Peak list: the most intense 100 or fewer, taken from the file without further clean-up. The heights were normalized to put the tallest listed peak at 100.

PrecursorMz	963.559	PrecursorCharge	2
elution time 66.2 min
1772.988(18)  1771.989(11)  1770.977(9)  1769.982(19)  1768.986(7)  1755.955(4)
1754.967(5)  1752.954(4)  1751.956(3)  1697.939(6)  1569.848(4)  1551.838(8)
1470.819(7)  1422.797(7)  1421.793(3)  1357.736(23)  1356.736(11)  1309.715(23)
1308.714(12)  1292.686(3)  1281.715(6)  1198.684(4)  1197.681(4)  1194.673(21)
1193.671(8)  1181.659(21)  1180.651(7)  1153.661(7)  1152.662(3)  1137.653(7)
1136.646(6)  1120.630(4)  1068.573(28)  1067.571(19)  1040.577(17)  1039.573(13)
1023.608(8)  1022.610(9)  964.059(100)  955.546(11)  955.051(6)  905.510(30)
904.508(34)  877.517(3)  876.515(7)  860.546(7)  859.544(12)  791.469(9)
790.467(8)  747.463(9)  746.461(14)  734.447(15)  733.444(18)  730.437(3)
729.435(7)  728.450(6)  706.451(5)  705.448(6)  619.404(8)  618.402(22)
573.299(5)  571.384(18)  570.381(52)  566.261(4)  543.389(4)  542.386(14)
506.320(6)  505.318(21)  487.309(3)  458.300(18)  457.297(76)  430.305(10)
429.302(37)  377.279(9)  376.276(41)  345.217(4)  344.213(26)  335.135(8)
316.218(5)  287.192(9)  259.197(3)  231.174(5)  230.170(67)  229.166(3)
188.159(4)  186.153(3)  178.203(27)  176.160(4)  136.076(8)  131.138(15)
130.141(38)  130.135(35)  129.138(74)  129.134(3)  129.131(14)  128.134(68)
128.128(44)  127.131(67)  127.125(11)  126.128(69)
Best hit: [TMT6plex]-GGLIYGNYLQLEK[TMT6plex] [0.99]
Monoisotopic mass: 1925.1028 Da
Bonds covered: 12 of 12
Explained peaks:
- 376.276: y1
- 505.318: y2
- 618.402: y3
- 746.461: y4
- 859.544: y5
- 1022.610: y6
- 1136.646: y7
- 1193.671: y8
- 1356.736: y9
- 287.192: b1
- 344.213: b2
- 457.297: b3
- 570.381: b4
- 733.444: b5
- 790.467: b6
- 904.508: b7
- 1067.571: b8
- 1180.651: b9
- 1308.714: b10
- 1421.793: b11
- 487.309: y2-18
- 728.450: y4-18
- 729.435: y4-17
- 259.197: a1
- 316.218: a2
- 429.302: a3
- 542.386: a4
- 705.448: a5
- 876.515: a7
- 1039.573: a8
- 1152.662: a9
- 955.051: prec-17^2+
- 335.135: internal YGN
- 136.076: imm(Y)
- 230.170: cleaved tag
- 126.128: reporter ion
- 127.125: reporter ion
- 127.131: reporter ion
- 128.128: reporter ion
- 128.134: reporter ion
- 129.131: reporter ion
- 129.134: reporter ion
- 129.138: reporter ion
- 130.135: reporter ion
- 130.141: reporter ion
- 131.138: reporter ion
- 231.174: cleaved tag isotope
- 345.217: b2 isotope
- 377.279: y1 isotope
- 430.305: a3 isotope
- 458.300: b3 isotope
- 506.320: y2 isotope
- 543.389: a4 isotope
- 571.384: b4 isotope
- 619.404: y3 isotope
- 706.451: a5 isotope
- 730.437: y4-17 isotope
- 734.447: b5 isotope
- 747.463: y4 isotope
- 860.546: y5 isotope
- 877.517: a7 isotope
- 905.510: b7 isotope
- 955.546: prec-17^2+ isotope
- 1023.608: y6 isotope
- 1137.653: y7 isotope

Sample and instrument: organism=Mus musculus. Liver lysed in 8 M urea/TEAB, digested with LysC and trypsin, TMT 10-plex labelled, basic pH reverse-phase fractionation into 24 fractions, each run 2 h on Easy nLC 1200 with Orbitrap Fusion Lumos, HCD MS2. Experimental condition: run type: fraction series; material: liver; genotype: Hlcs floxed; time: 24 h fasted; tmt mix: eGFP-injected control and iCre-injected Hlcs liver knockout; fraction: 12. Peptides were produced with trypsin as the protease. Acquisition details: instrument Orbitrap Fusion Lumos, fragmentation HCD.